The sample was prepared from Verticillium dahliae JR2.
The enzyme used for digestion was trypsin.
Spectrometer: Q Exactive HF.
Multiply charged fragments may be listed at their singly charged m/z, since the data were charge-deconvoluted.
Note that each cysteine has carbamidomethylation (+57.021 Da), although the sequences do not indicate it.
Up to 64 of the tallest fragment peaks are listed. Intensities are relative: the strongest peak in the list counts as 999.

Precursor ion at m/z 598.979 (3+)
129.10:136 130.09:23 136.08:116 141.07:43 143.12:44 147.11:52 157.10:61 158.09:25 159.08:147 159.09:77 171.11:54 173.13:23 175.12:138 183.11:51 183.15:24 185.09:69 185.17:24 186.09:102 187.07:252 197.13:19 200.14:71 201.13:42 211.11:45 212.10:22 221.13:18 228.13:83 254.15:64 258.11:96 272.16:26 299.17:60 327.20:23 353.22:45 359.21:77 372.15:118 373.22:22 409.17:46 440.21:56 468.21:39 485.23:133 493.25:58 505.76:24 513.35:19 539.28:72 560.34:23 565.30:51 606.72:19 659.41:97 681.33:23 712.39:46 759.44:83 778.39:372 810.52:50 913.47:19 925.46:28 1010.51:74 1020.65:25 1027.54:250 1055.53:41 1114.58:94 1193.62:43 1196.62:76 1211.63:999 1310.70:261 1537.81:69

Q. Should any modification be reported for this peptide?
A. The answer is no.

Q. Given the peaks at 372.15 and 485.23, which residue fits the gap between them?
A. Spacing 113.08 -> leucine or isoleucine (L/I), residue mass 113.08.

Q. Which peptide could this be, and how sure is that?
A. DAANLVPSPGTAWRPSR
P(correct): 0.99

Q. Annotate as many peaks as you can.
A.
y11: 1211.63
y12: 1310.70
b2: 187.07
y9: 1027.54
a2: 159.08
y1: 175.12
b5: 485.23
b4: 372.15
internal-AN: 186.09
b3: 258.11
y10: 1114.58
internal-NL: 228.13
imm W: 159.09
y3: 359.21
y9-NH3: 1010.51
internal-NL-CO: 200.14
y14: 1537.81
internal-PS: 185.09
internal-PS-CO: 157.10
internal-ANL: 299.17
internal-PSPGT: 440.21
y13²⁺: 712.39
y11-H2O: 1193.62
b5-NH3: 468.21
y1-NH3: 158.09
y9-NH3²⁺: 505.76
internal-NLV: 327.20
internal-VP: 197.13
y8-NH3: 913.47